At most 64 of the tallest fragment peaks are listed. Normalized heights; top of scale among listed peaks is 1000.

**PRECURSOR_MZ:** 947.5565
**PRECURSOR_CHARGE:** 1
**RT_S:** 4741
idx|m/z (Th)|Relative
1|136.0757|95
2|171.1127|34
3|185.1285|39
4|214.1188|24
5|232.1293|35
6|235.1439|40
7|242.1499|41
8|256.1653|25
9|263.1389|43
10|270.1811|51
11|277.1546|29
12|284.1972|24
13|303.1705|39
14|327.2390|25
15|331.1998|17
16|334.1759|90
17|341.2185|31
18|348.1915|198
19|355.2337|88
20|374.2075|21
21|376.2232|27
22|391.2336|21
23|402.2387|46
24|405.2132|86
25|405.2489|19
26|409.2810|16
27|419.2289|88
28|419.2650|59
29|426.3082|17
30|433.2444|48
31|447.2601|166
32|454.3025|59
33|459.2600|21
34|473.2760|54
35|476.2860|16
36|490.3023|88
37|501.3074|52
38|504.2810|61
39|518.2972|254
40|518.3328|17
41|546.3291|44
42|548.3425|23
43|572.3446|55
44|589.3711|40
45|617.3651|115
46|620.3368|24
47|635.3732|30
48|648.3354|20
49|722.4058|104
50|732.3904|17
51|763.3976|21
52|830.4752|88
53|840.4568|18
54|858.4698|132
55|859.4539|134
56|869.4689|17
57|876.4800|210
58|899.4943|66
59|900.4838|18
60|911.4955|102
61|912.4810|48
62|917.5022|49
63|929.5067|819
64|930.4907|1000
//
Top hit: ALYVAVVNV
How sure: 0.99
Alternatives: n/a
Mods: none; Theoretical neutral mass: 946.5488 Da; Precursor mass error: +0.5 ppm; Backbone bonds with an ion: 7 of 8; From protein: BOS complex subunit TMEM147 (TMEM147, Q9BVK8); Residues: 214-222; Protein's organism: Homo sapiens; Measured neutral mass: 946.549 Da; Order not fixed by the main ion series: A1-L2
Peaks accounted for: 232.13 [y2 +NV], 331.20 [y3 +V], 501.31 [y5 +AV], 185.13 [b2 +AL], 348.19 [b3 +Y], 447.26 [b4 +V], 518.30 [b5 +A], 617.37 [b6 +V], 830.48 [b8 +VN], 214.12 [y2-H2O], 419.27 [a4], 490.30 [a5], 589.37 [a6], 136.08 [imm(Y)]

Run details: Organism(s): Homo sapiens. Sample details: extract: HLA-I bound peptides (immunoprecipitation). Proteolytic digestion was not part of the sample preparation. Spectra were acquired by HCD fragmentation; the instrument was Orbitrap Fusion Lumos.